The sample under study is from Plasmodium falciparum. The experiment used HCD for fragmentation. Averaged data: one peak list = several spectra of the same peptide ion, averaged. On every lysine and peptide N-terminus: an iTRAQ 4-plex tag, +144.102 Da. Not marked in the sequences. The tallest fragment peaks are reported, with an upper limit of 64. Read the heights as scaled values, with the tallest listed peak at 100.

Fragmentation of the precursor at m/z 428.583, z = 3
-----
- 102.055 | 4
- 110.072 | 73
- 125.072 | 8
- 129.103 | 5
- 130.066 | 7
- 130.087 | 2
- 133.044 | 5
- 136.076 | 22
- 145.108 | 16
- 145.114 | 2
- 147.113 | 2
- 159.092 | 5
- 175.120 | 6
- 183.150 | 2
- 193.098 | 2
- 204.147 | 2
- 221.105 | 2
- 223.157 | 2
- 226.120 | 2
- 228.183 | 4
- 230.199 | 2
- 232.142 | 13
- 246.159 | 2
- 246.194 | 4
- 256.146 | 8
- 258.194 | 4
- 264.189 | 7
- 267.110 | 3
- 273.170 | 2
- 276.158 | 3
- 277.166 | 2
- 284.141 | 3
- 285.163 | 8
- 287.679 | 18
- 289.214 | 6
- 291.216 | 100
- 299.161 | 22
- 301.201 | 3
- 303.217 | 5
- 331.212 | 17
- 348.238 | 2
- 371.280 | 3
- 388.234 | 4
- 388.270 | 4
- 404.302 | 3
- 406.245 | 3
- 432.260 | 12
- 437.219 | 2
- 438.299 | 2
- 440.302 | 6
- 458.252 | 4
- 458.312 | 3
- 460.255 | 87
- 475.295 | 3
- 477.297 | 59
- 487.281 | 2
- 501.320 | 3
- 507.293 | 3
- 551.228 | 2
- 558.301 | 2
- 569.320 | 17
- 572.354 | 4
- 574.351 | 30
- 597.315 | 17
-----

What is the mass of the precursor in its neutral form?
It comes to 1282.727 Da, via (m/z − 1.00728) × 3.

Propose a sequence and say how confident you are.
SVEHLPWK, firm

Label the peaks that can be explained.
immonium E (102.06) | immonium H (110.07) | intact tag (145.11) | immonium W (159.09) | a1+ (204.15) | b1+ (232.14) | internal PW-CO (256.15) | internal EH (267.11) | internal PW (284.14) | y3++ (287.68) | y1+ (291.22) | b4++ (299.16) | a2+ (303.22) | b2+ (331.21) | a3+ (432.26) | b3+ (460.26) | y2+ (477.30) | a4+ (569.32) | y3+ (574.35) | b4+ (597.32)

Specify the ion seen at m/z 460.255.
The ion b3+ gives the peak at m/z 460.255; it corresponds to the first 3 residues (SVE), charge 1+.

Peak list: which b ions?
b1, b2, b3 and b4.